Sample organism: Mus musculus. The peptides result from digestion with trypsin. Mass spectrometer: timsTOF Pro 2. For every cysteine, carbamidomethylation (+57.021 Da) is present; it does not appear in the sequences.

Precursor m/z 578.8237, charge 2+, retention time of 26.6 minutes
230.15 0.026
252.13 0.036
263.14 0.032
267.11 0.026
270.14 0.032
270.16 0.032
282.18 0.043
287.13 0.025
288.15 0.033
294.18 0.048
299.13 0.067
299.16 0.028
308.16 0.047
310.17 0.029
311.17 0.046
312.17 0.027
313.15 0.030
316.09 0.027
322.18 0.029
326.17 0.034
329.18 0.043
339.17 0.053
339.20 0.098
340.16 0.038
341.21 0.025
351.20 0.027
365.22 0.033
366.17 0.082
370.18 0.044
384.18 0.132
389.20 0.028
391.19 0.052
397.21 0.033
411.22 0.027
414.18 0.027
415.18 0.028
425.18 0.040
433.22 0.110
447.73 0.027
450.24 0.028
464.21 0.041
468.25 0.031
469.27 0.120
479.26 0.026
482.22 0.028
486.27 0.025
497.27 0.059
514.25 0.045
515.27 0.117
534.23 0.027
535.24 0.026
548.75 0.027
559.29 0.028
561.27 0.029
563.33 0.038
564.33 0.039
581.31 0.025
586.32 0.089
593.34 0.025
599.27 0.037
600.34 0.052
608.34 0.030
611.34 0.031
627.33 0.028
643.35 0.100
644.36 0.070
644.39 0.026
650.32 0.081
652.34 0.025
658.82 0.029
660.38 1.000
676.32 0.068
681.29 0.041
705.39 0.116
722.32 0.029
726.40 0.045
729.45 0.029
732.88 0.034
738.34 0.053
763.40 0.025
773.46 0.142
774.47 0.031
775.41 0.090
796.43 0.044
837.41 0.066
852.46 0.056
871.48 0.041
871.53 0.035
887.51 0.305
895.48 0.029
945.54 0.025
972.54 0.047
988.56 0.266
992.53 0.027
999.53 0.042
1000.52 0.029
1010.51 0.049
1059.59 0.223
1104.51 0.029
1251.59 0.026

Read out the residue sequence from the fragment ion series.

Precursor m/z 578.8237 at 2+ works out to 1155.633 Da neutral mass.

y series, C-terminal residue first, counted from water plus a proton (19.018):
y2 322.18: +303.16 = possibly F + R
y3 450.24: +128.06 = Q
y4 563.33: +113.09 = L/I
y5 660.38: +97.05 = P
y6 773.46: +113.08 = L/I
y7 887.51: +114.05 = N
y8 988.56: +101.05 = T
y9 1059.59: +71.03 = A
Last y -> MH+ (whole peptide): 97.05 = P

b series, read from the N-terminus, starting from a proton (1.007):
b ion 270.14: +269.13 = an unassigned stretch
b ion 384.18: +114.04 = N
b ion 497.27: +113.09 = L/I

Result: PATNLPLQ{303.16}, incomplete where a mass is shown. L = Leu or Ile.

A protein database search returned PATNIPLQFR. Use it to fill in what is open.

The gap of 303.16 is FR, calculated 303.170.
The peptide's calculated mass is 1155.640 Da.

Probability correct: 99%
Annotated peaks: 660.38 [y5]; 887.51 [y7]; 988.56 [y8]; 1059.59 [y9]; 773.46 [y6]; 384.18 [b4]; 469.27 [a5]; 433.22 [y3-NH3]; 643.35 [y5-NH3]; 339.20 [PLQ internal]; 366.17 [b4-H2O]; 497.27 [b5]; 311.17 [TNI-H2O internal]; 329.18 [TNI internal]; 563.33 [y4]; 252.13 [b3-H2O]; 270.14 [b3]; 322.18 [y2]; 450.24 [y3]; 479.26 [b5-H2O]; 287.13 [ATN internal]; 486.27 [y8-NH3++]